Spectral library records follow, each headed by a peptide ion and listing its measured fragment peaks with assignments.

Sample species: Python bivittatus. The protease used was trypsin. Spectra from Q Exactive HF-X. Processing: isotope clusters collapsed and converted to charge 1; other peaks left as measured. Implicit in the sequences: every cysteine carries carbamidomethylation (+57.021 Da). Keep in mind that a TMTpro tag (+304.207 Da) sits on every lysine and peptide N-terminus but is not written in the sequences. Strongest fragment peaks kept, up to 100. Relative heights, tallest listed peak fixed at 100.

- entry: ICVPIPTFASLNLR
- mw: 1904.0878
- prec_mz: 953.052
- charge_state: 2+
120.081: 1 <imm F>
158.092: 1 <y1-17>
175.119: 8 <y1>
183.149: 1
230.170: 8
232.177: 1
233.180: 3
260.106: 1 <internal CV>
288.203: 1 <y2>
304.230: 1
305.214: 11 <intact tag>
328.166: 1
385.219: 2 <y3-17>
390.303: 15 <a1>
402.245: 2 <y3>
417.213: 2 <internal PTFA>
418.298: 33 <b1>
451.320: 2
486.234: 2
487.320: 4
504.245: 1 <internal PTFAS>
515.330: 2 <y4>
550.334: 5 <a2>
578.329: 35 <b2>
586.389: 5
599.319: 1
602.363: 2 <y5>
649.402: 12 <a3>
673.399: 2 <y6>
677.397: 30 <b3>
731.371: 1
774.450: 2 <b4>
820.468: 2 <y7>
844.454: 1
859.539: 4 <a5>
887.534: 19 <b5>
921.516: 1 <y8>
931.040: 1
1001.541: 4 <y9-17>
1018.568: 28 <y9>
1131.651: 4 <y10>
1184.683: 1
1210.698: 2 <y11-18>
1211.680: 3 <y11-17>
1228.704: 86 <y11>
1327.773: 12 <y12>
1470.780: 3 <y13-17>
1487.803: 36 <y13>
1600.885: 5 <b12-17>
1672.921: 4
1675.932: 6
1699.925: 1
1704.951: 2
1726.938: 6
1731.954: 11
1743.957: 53
1748.974: 98
1775.966: 5
1778.962: 1
1887.079: 3
1905.093: 100 <precursor>
ID confidence: firm, 99%

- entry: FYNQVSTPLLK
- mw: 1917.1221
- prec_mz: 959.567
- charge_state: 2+
136.076: 2 <imm Y>
173.149: 2
179.170: 3
183.149: 2 <internal PL-28>
209.267: 3
209.275: 2
211.144: 3 <internal PL>
230.170: 23
232.177: 5
233.180: 14
243.109: 3 <internal NQ>
248.194: 2
305.214: 23 <intact tag>
342.177: 2 <internal NQV>
388.288: 5
390.303: 2
399.224: 2 <internal STPL>
406.172: 4 <internal YNQ>
418.298: 5
424.288: 19 <a1>
450.317: 2
451.281: 2
451.320: 65 <y1>
452.283: 48 <b1>
470.334: 2
478.762: 2
505.293: 4
545.379: 2
564.404: 31 <y2>
587.352: 7 <a2>
590.347: 4
604.362: 7
613.403: 7
615.346: 23 <b2>
618.416: 2
619.422: 4
645.425: 6
677.488: 5 <y3>
701.394: 4 <a3>
717.447: 2
729.389: 26 <b3>
731.437: 3
732.457: 3
746.415: 10
760.453: 3
771.381: 3
773.539: 3
774.541: 100 <y4>
801.484: 2
813.458: 2
829.452: 12 <a4>
830.530: 2
857.448: 57 <b4>
857.578: 2 <y5-18>
875.589: 20 <y5>
899.440: 3
907.519: 3
912.528: 2
926.599: 3
928.521: 12 <a5>
939.490: 2 <b5-17>
944.610: 3 <y6-18>
956.516: 41 <b5>
962.621: 36 <y6>
1012.526: 3
1020.602: 2
1025.535: 11 <b6-18>
1043.548: 25 <b6>
1061.689: 13 <y7>
1082.556: 4
1100.571: 4
1108.566: 4
1116.601: 7 <a7>
1126.584: 27 <b7-18>
1144.596: 24 <b7>
1147.661: 2
1159.589: 2
1171.724: 3
1189.748: 4 <y8>
1303.790: 5 <y9>
1326.734: 2 <a9>
1329.695: 2
1337.707: 2 <b9-17>
1354.732: 12 <b9>
1466.851: 3 <y10>
1467.820: 8 <b10>
1596.873: 2
1613.920: 2
1685.957: 2
1688.973: 3
1712.960: 2
1739.973: 6
1742.973: 2
1744.999: 4
1756.996: 25
1762.019: 42
1874.102: 2
1882.105: 2
1900.108: 11
1918.134: 64 <precursor>
ID confidence: firm, 99%

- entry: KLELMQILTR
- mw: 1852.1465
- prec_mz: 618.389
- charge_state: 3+
110.072: 5
120.081: 2
136.076: 1
158.092: 1 <y1-17>
175.119: 10 <y1>
230.170: 7
233.180: 2
259.140: 2 <y2-17>
276.166: 1 <y2>
305.214: 4 <intact tag>
323.225: 4
355.264: 1
372.223: 1 <y3-17>
388.288: 1
389.251: 2 <y3>
399.151: 2
418.298: 1
451.320: 6
475.322: 2
491.228: 2
502.334: 1 <y4>
519.223: 1
537.233: 2
564.404: 1
565.229: 2
582.398: 1
585.292: 3
630.394: 2 <y5>
706.477: 1
737.516: 3 <b1>
761.434: 3 <y6>
850.600: 1 <b2>
874.518: 6 <y7>
979.643: 6 <b3>
1003.560: 4 <y8>
1092.727: 6 <b4>
1116.645: 9 <y9>
1223.767: 7 <b5>
1323.831: 2 <a6>
1351.826: 15 <b6>
1392.825: 1
1459.838: 2
1464.910: 5 <b7>
1468.873: 5
1522.881: 1
1525.891: 4
1530.882: 4
1532.879: 13
1536.902: 3
1537.902: 7
1540.910: 6
1542.919: 20
1544.918: 9
1548.943: 2
1561.873: 2
1570.913: 6
1620.978: 2
1623.990: 5
1674.995: 2
1680.007: 6
1692.016: 36
1697.031: 100
1722.017: 3
1725.028: 5
ID confidence: firm, 99%

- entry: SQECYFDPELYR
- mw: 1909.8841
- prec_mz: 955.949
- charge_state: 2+
136.076: 2 <imm Y>
175.119: 8 <y1>
227.103: 4 <internal PE>
230.170: 3
277.152: 1 <internal LY>
305.214: 2 <intact tag>
321.156: 2 <y2-17>
338.182: 1 <y2>
340.187: 3 <internal PEL>
392.246: 4 <b1>
434.240: 1 <y3-17>
451.266: 7 <y3>
520.305: 2 <b2>
649.347: 4 <b3>
659.351: 1 <y5-18>
660.334: 4 <y5-17>
677.361: 100 <y5>
781.384: 1 <a4>
809.378: 4 <b4>
944.446: 1 <a5>
972.442: 4 <b5>
1079.414: 1
1091.517: 1 <a6>
1119.510: 2 <b6>
1216.516: 2 <b7-18>
1234.536: 25 <b7>
1262.551: 2 <y9>
1391.592: 1 <y10>
1460.633: 1 <b9>
1519.648: 1 <y11>
1681.727: 2
1732.733: 1
1736.744: 3
1749.753: 11
1754.769: 23
1892.873: 1
1910.889: 27 <precursor>
ID confidence: firm, 99%

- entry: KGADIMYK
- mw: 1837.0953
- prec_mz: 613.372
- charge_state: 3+
110.072: 9
120.081: 1
136.076: 4 <imm Y>
173.150: 2
175.119: 2
209.338: 3
209.653: 2
230.170: 20
232.177: 2
233.180: 3
248.194: 2
297.201: 1
305.215: 9 <intact tag>
322.241: 1
323.225: 6
355.264: 1
385.220: 1
388.288: 5
451.320: 18 <y1>
458.260: 1
459.263: 2
490.302: 1
577.379: 2
581.395: 7
590.303: 1
606.304: 1
634.337: 2
661.456: 3
703.389: 2
737.516: 5 <b1>
745.425: 10 <y3>
785.425: 1
807.467: 2
820.464: 3
822.476: 1
823.478: 2
824.479: 4
825.483: 14
837.579: 3 <a3>
858.508: 13 <y4>
865.575: 3 <b3>
910.569: 1
937.562: 1
938.566: 4
973.533: 3 <y5>
980.602: 42 <b4>
1044.570: 1 <y6>
1065.689: 2 <a5>
1069.606: 8
1093.686: 11 <b5>
1101.595: 7 <y7>
1196.729: 2 <a6>
1203.670: 1
1224.728: 4 <b6>
1225.657: 2
1232.670: 5
1359.791: 2 <a7>
1377.773: 4
1387.790: 5 <b7>
1434.791: 2
1452.818: 7
1506.825: 3
1509.846: 5
1515.842: 2
1517.826: 8
1521.855: 2
1523.853: 10
1525.859: 10
1526.864: 27
1529.866: 16
1533.898: 5
1554.854: 2
1557.848: 2
1590.910: 1
1608.942: 7
1663.960: 5
1677.966: 14
1681.981: 100
1707.959: 1
1710.979: 2
1838.101: 49 <precursor>
ID confidence: firm, 99%